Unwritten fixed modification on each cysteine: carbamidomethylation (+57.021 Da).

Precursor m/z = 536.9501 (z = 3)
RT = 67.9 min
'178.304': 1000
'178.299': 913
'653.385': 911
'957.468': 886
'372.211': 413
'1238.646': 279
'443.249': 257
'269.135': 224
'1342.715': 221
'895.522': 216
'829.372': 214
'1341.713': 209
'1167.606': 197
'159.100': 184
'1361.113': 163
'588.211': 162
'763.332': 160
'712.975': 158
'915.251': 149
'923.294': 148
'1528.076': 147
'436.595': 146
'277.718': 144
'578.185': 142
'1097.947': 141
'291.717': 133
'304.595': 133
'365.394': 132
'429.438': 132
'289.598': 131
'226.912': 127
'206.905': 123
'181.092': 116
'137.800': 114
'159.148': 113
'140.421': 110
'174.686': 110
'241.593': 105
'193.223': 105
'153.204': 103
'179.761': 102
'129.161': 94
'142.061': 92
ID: HNYPWNKLPANVR 99%
Modifications: none | Share of listed intensity explained: 43% | Bond coverage: 7 of 12 | Measured neutral mass: 1607.828 Da
Fragment ions:
| m/z | ion |
|---|---|
| 653.39 | z6 |
| 957.47 | c7 |
| 372.21 | z3 |
| 1238.65 | c10 |
| 443.25 | z4 |
| 269.14 | c2 |
| 1342.72 | z11 isotope |
| 895.52 | z8 |
| 829.37 | c6 |
| 1341.71 | z11 |
| 1167.61 | c9 |
| 159.10 | z1 |

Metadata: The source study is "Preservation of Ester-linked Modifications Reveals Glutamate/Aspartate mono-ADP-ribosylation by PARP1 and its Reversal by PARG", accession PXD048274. Source organism: Homo sapiens. Experimental condition: strain: U2OS; material: cells; genotype: HPF1 knockout; treatment: hydrogen peroxide; dose: 2 mM; time: 10 min; extract: whole cell lysate, mono-ADP-ribose peptide enrichment. The proteins underwent trypsin digestion. The measurements used Orbitrap Fusion Lumos as the mass spectrometer and ETD for fragmentation.